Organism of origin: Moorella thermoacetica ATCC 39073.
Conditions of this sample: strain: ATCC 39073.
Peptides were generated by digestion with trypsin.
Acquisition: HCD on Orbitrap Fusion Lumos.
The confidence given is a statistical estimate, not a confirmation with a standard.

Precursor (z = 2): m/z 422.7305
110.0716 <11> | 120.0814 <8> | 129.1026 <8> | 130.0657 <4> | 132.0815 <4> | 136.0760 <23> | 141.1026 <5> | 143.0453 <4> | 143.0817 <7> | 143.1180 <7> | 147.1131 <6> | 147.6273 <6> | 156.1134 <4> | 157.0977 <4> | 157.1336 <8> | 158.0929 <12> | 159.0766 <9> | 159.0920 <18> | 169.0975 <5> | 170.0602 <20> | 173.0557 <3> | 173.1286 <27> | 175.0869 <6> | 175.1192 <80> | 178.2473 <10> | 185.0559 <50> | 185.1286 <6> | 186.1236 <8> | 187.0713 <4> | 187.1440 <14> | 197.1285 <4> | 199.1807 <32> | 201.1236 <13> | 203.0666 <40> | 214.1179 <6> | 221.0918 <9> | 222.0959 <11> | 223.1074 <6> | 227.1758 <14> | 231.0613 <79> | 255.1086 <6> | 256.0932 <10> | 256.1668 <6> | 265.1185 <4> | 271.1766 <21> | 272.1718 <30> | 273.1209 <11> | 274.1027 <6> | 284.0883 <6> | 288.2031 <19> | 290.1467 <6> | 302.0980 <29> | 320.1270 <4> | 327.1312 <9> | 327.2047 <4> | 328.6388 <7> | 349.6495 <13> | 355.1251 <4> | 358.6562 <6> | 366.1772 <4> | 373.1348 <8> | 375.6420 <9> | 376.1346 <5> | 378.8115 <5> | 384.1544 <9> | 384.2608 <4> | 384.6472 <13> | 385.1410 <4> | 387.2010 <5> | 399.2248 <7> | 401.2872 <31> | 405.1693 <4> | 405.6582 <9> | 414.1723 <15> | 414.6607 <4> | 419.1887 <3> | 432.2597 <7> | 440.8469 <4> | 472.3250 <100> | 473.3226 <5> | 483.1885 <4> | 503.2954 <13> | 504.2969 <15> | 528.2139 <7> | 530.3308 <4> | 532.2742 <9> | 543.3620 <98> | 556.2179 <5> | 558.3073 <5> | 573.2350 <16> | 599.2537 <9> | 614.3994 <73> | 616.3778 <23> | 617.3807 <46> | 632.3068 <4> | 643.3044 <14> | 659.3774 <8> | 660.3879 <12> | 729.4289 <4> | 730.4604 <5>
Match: DDAAAILR (confidence 0.99)
Calculated monoisotopic mass: 843.4450 Da
Backbone bonds with an ion: 7 of 7
Precursor neutral mass: 843.446 Da
Residues whose order the peaks leave open: none
Ion assignments:
| m/z | ion |
|---|---|
| 175.12 | y1 |
| 288.20 | y2 |
| 401.29 | y3 |
| 472.33 | y4 |
| 543.36 | y5 |
| 614.40 | y6 |
| 729.43 | y7 |
| 231.06 | b2 |
| 302.10 | b3 |
| 373.13 | b4 |
| 158.09 | y1-NH3 |
| 271.18 | y2-NH3 |
| 384.26 | y3-NH3 |
| 284.09 | b3-H2O |
| 355.13 | b4-H2O |
| 203.07 | a2 |
| 274.10 | a3 |
| 143.08 | internal AA |
| 157.13 | internal AI-CO |
| 159.08 | internal DA-CO |
| 185.13 | internal AI |
| 187.07 | internal DA |
| 199.18 | internal IL-CO |
| 214.12 | internal AAA |
| 227.18 | internal IL |
| 256.17 | internal AAI |
| 327.20 | internal AAAI |